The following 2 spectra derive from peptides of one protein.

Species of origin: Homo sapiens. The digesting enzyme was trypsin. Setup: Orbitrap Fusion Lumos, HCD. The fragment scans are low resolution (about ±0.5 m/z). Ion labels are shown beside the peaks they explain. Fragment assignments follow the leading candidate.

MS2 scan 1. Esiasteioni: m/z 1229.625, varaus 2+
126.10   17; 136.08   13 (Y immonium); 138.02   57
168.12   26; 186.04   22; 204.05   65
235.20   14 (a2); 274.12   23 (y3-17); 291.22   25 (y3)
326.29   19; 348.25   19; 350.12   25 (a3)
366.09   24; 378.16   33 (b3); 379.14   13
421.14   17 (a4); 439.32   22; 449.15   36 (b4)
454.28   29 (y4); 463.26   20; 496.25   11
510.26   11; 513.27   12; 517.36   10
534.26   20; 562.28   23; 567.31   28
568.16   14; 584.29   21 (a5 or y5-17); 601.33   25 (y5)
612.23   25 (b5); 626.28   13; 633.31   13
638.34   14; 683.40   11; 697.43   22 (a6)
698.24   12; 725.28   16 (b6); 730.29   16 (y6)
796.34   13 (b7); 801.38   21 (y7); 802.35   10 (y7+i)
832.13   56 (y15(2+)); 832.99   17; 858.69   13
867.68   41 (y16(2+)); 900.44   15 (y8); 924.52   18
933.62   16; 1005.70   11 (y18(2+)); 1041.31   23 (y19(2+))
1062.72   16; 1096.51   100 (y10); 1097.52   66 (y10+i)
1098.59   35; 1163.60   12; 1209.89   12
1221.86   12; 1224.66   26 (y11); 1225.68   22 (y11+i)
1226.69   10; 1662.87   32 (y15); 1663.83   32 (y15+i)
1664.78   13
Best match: VYDAYLAPNNLKPVVAEFYGSK
How sure: probable, 90%

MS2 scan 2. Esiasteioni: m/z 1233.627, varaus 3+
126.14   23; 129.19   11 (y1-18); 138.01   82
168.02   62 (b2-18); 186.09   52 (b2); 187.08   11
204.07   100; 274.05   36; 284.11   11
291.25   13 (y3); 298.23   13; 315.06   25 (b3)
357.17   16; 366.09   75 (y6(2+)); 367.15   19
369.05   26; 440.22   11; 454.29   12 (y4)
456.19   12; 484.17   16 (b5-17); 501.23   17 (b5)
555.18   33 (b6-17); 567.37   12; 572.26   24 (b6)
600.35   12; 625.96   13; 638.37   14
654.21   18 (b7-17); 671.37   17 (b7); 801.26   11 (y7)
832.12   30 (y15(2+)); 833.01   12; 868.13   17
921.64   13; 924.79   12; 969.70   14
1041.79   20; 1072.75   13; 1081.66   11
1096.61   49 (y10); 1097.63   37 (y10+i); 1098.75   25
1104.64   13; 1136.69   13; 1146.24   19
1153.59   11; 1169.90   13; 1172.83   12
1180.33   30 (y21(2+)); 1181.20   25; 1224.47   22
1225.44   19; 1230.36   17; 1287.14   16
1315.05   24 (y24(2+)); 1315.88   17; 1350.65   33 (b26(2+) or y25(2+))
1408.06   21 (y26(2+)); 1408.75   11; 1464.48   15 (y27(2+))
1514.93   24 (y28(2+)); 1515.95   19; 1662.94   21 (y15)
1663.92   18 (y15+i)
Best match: ANEADAVTLDAGLVYDAYLAPNNLKPVVAEFYGSK
How sure: secure, 98%

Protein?
Serotransferrin (TF, P02787).

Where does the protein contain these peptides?
ANEADAVTLDAGLVYDAYLAPNNLKPVVAEFYGSK (73-107), VYDAYLAPNNLKPVVAEFYGSK (86-107).

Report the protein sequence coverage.
The peptides cover 35 of the 698 residues, i.e. 5%.